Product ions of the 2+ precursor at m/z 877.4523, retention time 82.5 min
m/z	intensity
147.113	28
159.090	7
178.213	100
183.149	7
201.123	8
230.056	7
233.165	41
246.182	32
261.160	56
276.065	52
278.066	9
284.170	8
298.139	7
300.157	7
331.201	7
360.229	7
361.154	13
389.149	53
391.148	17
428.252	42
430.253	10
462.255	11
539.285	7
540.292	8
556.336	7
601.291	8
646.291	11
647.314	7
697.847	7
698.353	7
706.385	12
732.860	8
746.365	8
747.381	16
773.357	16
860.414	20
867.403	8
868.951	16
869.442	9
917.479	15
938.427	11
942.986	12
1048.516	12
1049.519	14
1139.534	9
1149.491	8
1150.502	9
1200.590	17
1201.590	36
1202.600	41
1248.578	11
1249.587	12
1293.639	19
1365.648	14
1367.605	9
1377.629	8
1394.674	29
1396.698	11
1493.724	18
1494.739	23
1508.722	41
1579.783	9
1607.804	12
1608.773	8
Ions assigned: y1 = 147.113 | y2 = 246.182 | y4 = 462.255 | y6 = 706.385 | y11 = 1293.639 | y11 2+ = 647.314 | y12 = 1394.674 | y12 2+ = 697.847 | y13 = 1493.724 | y13 2+ = 747.381 | b2 = 261.160 | b3 = 360.229 | b8 = 917.479 | b9 = 1048.516 | b13 = 1508.722 | b14 = 1607.804 | y12-NH3 = 1377.629 | a2 = 233.165 | prec-NH3 2+ = 868.951 | y12 2+ 13C = 698.353 | b9 13C = 1049.519 | y13 13C = 1494.739
Interpretation: LFVTNGERMPFSEVK (very high, 99%)
PTMs: none | Formula: C79H124N20O23S | Calculated mass: 1752.8869 Da | Bond coverage: 8 of 14 | Order taken from the database: L1-F2, N5-R8, P10-F11, S12-E13
Probable second peptide in the scan: C(cam)DIYPGEDFVQPPSK (2+), giving b2 = 276.065 | y3 = 331.201 | b3 = 389.149 | y4 = 428.252 | y11 = 1200.590

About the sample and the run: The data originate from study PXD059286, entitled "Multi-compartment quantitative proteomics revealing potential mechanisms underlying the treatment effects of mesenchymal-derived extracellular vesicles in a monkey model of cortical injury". The sample was taken from Macaca mulatta. Sample conditions: material: depleted plasma; health: cortical injury of primary motor cortex; time: 14 days after injury (before second infusion). For digestion, trypsin was used. Fragmentation: HCD; instrument: Orbitrap Fusion Lumos.